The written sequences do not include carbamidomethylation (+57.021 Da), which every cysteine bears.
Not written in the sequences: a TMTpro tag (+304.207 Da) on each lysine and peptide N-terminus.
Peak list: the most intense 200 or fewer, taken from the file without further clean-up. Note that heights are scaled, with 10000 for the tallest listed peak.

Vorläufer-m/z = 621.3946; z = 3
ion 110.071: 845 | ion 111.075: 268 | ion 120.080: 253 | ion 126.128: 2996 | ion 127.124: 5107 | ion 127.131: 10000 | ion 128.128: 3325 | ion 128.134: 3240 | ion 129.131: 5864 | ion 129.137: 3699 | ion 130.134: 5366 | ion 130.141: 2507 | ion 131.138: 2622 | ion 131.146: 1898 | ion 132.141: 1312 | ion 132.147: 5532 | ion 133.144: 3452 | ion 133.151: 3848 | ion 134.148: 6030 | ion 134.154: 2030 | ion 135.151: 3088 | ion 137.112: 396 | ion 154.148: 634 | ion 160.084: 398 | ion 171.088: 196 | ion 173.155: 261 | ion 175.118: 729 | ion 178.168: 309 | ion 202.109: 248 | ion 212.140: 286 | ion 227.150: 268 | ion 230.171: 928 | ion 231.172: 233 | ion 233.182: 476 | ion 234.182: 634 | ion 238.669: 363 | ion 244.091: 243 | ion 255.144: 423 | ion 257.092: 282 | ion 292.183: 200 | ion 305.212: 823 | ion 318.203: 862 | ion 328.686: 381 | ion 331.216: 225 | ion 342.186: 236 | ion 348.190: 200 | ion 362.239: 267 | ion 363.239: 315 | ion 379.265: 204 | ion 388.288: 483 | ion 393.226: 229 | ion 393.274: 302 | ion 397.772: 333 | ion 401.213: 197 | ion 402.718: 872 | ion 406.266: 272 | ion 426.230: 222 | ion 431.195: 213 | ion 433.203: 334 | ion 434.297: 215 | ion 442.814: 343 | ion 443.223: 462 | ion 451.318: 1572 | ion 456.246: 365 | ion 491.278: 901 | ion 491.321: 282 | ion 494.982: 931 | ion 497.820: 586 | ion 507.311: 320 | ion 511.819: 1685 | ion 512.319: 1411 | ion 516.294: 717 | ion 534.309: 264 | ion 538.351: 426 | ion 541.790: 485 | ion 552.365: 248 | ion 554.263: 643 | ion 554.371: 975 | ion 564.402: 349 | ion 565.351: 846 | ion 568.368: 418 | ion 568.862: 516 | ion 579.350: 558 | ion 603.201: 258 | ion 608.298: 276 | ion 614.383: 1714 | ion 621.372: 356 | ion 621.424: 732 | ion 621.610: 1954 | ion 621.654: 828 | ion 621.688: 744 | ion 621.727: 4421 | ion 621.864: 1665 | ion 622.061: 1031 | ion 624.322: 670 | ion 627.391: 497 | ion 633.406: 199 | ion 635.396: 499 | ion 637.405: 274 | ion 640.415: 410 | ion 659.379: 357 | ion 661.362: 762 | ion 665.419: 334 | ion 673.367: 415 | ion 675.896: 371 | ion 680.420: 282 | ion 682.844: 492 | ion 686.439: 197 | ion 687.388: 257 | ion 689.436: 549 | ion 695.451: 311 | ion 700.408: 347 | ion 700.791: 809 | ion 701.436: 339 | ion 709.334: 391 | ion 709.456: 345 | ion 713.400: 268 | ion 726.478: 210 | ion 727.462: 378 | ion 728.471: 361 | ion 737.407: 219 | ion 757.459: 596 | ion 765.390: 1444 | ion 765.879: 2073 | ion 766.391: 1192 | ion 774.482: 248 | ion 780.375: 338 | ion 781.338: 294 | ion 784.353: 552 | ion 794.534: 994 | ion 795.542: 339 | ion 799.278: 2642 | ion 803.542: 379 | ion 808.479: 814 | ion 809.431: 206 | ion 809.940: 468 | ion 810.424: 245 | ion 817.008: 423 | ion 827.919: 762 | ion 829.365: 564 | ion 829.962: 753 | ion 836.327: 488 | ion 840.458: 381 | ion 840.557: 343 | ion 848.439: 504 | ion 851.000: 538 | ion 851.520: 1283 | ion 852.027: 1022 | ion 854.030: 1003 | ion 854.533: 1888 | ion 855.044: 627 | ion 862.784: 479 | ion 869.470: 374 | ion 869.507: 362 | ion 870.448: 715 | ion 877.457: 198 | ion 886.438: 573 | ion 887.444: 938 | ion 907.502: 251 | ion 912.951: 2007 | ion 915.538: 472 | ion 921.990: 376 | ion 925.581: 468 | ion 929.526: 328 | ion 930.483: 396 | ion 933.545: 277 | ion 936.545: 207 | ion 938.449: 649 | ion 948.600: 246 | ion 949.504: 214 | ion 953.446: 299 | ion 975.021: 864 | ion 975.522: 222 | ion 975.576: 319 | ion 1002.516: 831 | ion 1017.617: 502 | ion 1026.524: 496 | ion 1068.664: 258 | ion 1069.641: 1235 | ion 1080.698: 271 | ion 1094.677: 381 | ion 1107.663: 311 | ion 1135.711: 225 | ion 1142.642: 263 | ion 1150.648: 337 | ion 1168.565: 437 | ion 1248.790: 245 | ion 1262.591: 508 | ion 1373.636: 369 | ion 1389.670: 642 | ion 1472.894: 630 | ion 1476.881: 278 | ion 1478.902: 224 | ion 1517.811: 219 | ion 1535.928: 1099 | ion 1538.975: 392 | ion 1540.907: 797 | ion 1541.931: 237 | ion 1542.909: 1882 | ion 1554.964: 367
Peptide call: GKPMIIYK - 75%; alternatively something else - 25%
Labelled peaks: 126.128 tag reporter, 127.124 tag reporter, 127.131 tag reporter, 128.128 tag reporter, 128.134 tag reporter, 129.131 tag reporter, 129.137 tag reporter, 130.134 tag reporter, 130.141 tag reporter, 131.138 tag reporter, 131.146 tag reporter, 132.141 tag reporter, 132.147 tag reporter, 133.144 tag reporter, 133.151 tag reporter, 134.148 tag reporter, 134.154 tag reporter, 135.151 tag reporter, 305.212 whole tag, 362.239 b1, 397.772 b2++, 434.297 y1-NH3, 451.318 y1, 511.819 b4++, 512.319 b4++ 13C, 568.368 b5++, 614.383 y2, 709.456 y3-H2O, 727.462 y3, 728.471 y3 13C, 794.534 b2, 795.542 b2 13C, 840.557 y4, 1068.664 y6, 1135.711 b5, 1248.790 b6

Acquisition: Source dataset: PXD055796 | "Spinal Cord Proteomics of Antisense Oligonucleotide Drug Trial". Species of origin: Homo sapiens. The sample was digested using trypsin. Tandem mass spectra were obtained on Orbitrap Astral by means of HCD fragmentation.